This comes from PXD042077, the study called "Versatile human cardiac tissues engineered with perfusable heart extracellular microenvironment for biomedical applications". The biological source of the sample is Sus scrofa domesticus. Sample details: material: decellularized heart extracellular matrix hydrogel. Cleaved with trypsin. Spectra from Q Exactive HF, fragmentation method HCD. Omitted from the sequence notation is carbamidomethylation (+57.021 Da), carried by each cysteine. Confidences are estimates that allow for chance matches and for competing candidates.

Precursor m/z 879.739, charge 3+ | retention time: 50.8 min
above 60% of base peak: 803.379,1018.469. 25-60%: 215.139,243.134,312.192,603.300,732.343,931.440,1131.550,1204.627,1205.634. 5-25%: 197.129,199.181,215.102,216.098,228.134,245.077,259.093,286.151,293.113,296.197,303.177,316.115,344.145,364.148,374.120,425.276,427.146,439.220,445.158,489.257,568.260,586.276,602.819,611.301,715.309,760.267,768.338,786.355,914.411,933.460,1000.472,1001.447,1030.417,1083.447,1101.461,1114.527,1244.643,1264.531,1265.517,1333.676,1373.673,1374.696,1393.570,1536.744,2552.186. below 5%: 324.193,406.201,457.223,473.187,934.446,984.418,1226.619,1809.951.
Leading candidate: ELVDEEADEAYELLSQAENWQR
How sure: 0.99
Lower-ranked matches: none
Elemental formula: C113H169N29O44
Matched intensity: 75%
Backbone bonds with an ion: 17 of 21
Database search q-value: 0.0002
Order not shown by the fragments: E1-L2, V3-D4, D8-E9, Q21-R22
Marked peaks: 303.18 = y2; 489.26 = y3; 603.30 = y4; 732.34 = y5; 803.38 = y6; 931.44 = y7; 1018.47 = y8; 1131.55 = y9; 1244.64 = y10; 1373.67 = y11; 1536.74 = y12; 243.13 = b2; 457.22 = b4; 586.28 = b5; 715.31 = b6; 786.36 = b7; 1030.42 = b9; 1101.46 = b10; 1264.53 = b11; 1393.57 = b12; 286.15 = y2-NH3; 914.41 = y7-NH3; 1000.47 = y8-H2O; 1001.45 = y8-NH3; 1114.53 = y9-NH3; 1226.62 = y10-H2O; 324.19 = b3-H2O; 439.22 = b4-H2O; 568.26 = b5-H2O; 768.34 = b7-H2O; 1083.45 = b10-H2O; 215.14 = a2; 215.10 = internal-VD; 216.10 = internal-SQ; 245.08 = internal-DE; 259.09 = internal-EE; 293.11 = internal-YE; 316.12 = internal-EAD; 344.15 = internal-VDE; 364.15 = internal-EAY; 374.12 = internal-DEE; 445.16 = internal-DEEA; 473.19 = internal-VDEE